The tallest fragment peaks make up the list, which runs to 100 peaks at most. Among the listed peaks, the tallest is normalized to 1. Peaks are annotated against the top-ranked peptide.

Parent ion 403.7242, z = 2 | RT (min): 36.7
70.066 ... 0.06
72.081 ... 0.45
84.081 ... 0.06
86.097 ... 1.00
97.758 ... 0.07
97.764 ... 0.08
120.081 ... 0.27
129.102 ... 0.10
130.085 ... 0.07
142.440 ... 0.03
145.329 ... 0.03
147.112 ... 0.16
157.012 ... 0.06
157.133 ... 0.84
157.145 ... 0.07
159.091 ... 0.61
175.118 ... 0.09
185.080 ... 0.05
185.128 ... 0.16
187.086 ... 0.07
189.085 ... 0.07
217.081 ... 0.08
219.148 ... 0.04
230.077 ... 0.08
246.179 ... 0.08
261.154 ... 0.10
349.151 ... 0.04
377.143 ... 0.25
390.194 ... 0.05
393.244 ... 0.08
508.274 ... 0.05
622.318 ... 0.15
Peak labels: 86.097 (L/I immonium), 157.133 (a2), 72.081 (V immonium), 120.081 (F immonium), 377.143 (NDF internal), 147.112 (y1), 185.128 (b2), 622.318 (y5), 129.102 (y1-H2O), 246.179 (y2), 393.244 (y3), 230.077 (ND internal), 130.085 (y1-NH3), 84.081 (K-NH3 immonium), 508.274 (y4)
Ranking: {"ALNDFVK": "confident, 99%"}
PTMs: none | Calculated monoisotopic mass: 805.4334 Da | Precursor error: +0.5 ppm | Share of listed intensity explained: 70% | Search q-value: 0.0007 | From protein: Phosphatidylinositol 4,5-bisphosphate 3-kinase catalytic subunit delta isoform (PIK3CD, O00329) | Residues: 694-700 | Organism: Homo sapiens | Measured neutral mass: 805.434 Da

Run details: Organism(s): Homo sapiens. The study asks which intracellular pathways PD1 engagement targets in primary human T cells, using phosphoproteomics and PKCθ co-immunoprecipitation. These runs are PKCθ immunoprecipitates from CD4 T cells triggered with TCR-stimulatory beads carrying PDL1 (PD1 triggering) or a control protein (TACI). Conditions of this sample: material: primary CD4 T cells; extract: anti-PKCθ immunoprecipitation. The peptides come from proteins digested with trypsin.